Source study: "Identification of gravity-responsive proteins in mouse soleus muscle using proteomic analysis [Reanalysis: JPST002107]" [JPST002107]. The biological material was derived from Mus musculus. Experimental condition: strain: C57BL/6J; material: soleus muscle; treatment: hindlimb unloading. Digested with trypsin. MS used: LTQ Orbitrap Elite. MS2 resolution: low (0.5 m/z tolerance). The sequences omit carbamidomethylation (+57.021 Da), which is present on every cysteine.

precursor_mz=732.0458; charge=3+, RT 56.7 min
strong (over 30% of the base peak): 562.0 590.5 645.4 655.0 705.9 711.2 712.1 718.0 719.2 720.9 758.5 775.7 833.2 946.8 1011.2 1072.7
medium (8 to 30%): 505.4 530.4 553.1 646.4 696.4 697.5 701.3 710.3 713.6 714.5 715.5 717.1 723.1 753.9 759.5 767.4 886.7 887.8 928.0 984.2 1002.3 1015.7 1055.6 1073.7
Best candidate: (carb)-KKHADSVAELGEQIDNLQR (weak) or K(carb)KHADSVAELGEQIDNLQR (very weak) or KK(carb)HADSVAELGEQIDNLQR (very weak)
These differ only in where the modification sits.
Neutral mass: 2193.116 Da
Fragment matches (top candidate): 530.4 (y4); 645.4 (y5); 758.5 (y6); 886.7 (y7); 1015.7 (y8); 1072.7 (y9); 505.4 (b9^2+); 562.0 (b10^2+); 590.5 (b11^2+); 655.0 (b12^2+); 719.2 (b13^2+); 775.7 (b14^2+); 833.2 (b15^2+); 946.8 (b17^2+); 553.1 (b10-H2O^2+); 646.4 (y5 isotope); 759.5 (y6 isotope); 887.8 (y7 isotope); 1073.7 (y9 isotope)